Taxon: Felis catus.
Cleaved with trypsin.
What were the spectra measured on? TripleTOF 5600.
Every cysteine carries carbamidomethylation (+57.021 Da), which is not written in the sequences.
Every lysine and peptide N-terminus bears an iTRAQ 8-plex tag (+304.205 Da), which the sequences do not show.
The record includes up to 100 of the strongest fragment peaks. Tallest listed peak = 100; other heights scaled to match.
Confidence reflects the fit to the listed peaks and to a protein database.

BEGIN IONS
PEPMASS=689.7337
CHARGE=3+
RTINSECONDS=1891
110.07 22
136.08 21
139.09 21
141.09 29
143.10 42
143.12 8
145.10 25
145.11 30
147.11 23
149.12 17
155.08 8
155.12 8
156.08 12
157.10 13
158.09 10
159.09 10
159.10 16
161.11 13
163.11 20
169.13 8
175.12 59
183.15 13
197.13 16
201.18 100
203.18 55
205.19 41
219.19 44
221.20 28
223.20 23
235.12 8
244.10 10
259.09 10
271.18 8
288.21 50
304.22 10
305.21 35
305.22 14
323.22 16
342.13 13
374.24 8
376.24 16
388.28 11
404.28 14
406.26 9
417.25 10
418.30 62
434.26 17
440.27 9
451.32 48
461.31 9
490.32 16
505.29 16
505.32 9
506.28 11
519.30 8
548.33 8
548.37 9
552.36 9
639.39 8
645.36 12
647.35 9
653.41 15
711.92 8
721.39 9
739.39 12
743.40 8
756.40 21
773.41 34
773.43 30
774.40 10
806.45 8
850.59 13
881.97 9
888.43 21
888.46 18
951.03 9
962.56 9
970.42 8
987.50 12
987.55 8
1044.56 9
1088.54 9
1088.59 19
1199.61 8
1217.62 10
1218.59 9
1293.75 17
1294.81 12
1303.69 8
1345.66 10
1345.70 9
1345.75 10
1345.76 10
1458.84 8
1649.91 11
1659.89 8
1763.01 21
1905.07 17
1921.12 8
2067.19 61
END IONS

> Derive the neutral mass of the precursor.
From (m/z − 1.00728) × 3 we get 2066.179 Da.

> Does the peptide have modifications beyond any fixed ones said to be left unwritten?
The answer is no.

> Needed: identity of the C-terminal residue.
That is arginine (R).

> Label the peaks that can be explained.
y1 +R (175.12), y2 +L (288.21), y3 +E (417.25), y5 +VE (645.36), y6 +Q (773.41), y7 +D (888.46), y8 +V (987.50), y10 +ET (1217.62), y11 +K (1649.91), b1 +I (418.30), b2 +K (850.59), b3^2 +E (490.32), b6 +TVD (1294.81), b7^2 +Q (711.92), y1-NH3 (158.09), y6-NH3 (756.40), y10-H2O (1199.61), b6-NH3^2 (639.39), b10-NH3^2 (881.97), parent (2067.19)

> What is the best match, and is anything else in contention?
IKETVDQVEELR
Estimated confidence: 0.99

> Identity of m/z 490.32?
The peak at m/z 490.32 is assigned to b3^2, which represents the first 3 residues (IKE), charge 2+.

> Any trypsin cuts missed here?
Uncut after K2; total 1.

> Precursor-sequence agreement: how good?
Since the calculated m/z is 689.7350, the error works out to -1.9 ppm.